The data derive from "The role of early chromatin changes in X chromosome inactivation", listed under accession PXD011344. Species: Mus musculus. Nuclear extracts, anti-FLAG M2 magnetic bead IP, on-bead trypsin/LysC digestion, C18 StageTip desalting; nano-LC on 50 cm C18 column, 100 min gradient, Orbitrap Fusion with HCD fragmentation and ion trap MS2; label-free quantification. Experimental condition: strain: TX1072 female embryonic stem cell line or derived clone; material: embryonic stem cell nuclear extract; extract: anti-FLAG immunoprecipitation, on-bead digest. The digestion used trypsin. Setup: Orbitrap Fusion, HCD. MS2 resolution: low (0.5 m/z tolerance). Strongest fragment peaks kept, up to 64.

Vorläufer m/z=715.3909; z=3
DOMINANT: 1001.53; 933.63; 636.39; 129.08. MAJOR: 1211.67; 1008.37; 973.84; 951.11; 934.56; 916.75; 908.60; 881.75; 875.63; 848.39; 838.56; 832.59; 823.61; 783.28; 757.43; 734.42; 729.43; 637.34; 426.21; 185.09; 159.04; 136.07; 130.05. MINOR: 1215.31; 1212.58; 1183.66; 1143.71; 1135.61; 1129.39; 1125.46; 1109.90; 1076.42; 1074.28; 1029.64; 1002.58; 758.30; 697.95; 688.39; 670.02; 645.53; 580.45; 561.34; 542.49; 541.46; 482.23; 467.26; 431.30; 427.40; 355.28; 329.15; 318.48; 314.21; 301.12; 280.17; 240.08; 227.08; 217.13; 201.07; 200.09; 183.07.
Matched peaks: 636.39 (y6) | 933.63 (y9) | 1001.53 (b9) | 757.43 (b7) | 637.34 (y6 M+1) | 426.21 (y4) | 934.56 (y9 M+1) | 1211.67 (b11) | 185.09 (b2) | 908.60 (b17²⁺) | 729.43 (a7) | 758.30 (b7 M+1) | 1002.58 (b9 M+1) | 1212.58 (b11 M+1) | 329.15 (y3) | 1143.71 (y11) | 314.21 (b3) | 482.23 (b5)
Candidates:
1. SPEPAQFPFPLPSLPLPPGR, very strong, 99%
Chemical formula: C103H154N24O26
Calculated mass: 2143.1466 Da
Bonds covered: 9 of 19
Protein match: Wilms tumor protein 1-interacting protein (Wtip, Q7TQJ8)
Taxon: Mus musculus
Precursor neutral mass: 2143.151 Da
Residues the ladder does not order: S1-P2, P4-A5, Q6-F7, P8-F9, P10-L11, P12-L14, P15-L16, P18-R20